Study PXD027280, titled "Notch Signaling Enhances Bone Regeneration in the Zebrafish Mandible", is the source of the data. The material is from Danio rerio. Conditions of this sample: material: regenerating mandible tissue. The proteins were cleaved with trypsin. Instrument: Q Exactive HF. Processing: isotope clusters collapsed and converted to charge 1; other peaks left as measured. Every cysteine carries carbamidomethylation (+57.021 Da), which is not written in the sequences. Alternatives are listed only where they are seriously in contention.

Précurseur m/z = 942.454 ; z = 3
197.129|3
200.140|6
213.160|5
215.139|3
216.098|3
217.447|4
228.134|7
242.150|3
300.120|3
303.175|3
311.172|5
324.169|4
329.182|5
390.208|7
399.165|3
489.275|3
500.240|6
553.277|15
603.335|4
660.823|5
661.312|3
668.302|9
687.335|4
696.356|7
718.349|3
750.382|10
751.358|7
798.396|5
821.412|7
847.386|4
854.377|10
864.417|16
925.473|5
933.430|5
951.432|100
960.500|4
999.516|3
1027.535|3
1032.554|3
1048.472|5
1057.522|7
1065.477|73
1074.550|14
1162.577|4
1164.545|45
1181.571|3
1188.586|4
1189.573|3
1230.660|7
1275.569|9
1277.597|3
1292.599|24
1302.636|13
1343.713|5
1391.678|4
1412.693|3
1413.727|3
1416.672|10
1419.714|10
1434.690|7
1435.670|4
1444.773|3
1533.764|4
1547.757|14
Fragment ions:
  951.432 y7
  1065.477 y8
  1164.545 y9
  1292.599 y10
  864.417 b8
  553.277 y4
  1074.550 b10
  854.377 y6
  1416.672 b14-18
  1275.569 y10-17
  668.302 y5
  228.134 internal VQ
  1434.690 b14
  390.208 y3
  200.140 internal VQ-28
  311.172 internal VNP
  933.430 y7-18
  687.335 y11-18^2
  1391.678 y11
  1533.764 b15
  303.175 y2
  216.098 internal SQ
  399.165 internal PWD
  300.120 internal PSD
Proposed peptide: (+43.01)-APSDLSHLPISDTGVQVNPWDYSQR
Match confidence: 0.65